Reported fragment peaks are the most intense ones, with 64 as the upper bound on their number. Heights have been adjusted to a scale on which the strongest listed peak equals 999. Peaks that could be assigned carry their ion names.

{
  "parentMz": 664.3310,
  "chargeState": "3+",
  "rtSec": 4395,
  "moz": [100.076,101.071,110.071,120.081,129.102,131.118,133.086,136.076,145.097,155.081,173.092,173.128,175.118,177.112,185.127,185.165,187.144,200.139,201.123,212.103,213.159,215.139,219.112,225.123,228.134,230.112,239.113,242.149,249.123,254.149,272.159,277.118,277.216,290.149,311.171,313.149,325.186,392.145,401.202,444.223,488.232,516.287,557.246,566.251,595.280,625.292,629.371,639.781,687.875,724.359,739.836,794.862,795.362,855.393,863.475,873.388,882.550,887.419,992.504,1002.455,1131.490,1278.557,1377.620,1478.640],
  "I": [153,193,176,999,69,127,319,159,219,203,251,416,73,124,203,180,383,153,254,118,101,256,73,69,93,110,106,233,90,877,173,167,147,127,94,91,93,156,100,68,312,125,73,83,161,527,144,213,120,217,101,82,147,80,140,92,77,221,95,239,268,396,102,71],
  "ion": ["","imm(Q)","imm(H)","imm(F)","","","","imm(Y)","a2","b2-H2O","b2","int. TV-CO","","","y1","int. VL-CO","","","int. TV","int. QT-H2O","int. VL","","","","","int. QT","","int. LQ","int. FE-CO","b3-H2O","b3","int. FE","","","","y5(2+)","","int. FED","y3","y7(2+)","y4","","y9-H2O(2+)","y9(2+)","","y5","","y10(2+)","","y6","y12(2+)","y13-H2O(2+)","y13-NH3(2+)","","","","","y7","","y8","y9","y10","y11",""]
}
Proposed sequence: ATVLQTVFEDYVHSSER(+10) (very high)
Chemical formula: C81[13C]6H133N19[15N]4O30 | Monoisotopic mass: 1989.9671 Da | Error: +2.0 ppm | Intensity explained: 70% | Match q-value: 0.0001 | From protein: ATP-dependent DNA helicase DDX31 (DDX31, Q9H8H2) | Location: 690-706 | Species: Homo sapiens

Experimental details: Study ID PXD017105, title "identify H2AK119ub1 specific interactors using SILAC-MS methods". The specimen is from Homo sapiens. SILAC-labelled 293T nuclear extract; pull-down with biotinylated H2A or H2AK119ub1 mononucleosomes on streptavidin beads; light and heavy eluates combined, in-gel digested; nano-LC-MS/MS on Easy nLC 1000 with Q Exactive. Conditions of this sample: strain: HEK293T; material: nuclear extract pull-down; extract: mononucleosome pull-down, in-gel digest; bait: H2AK119ub1 mononucleosome and unmodified H2A mononucleosome mixed. Digestion protease: trypsin. Fragment spectra were generated by HCD and measured on Q Exactive.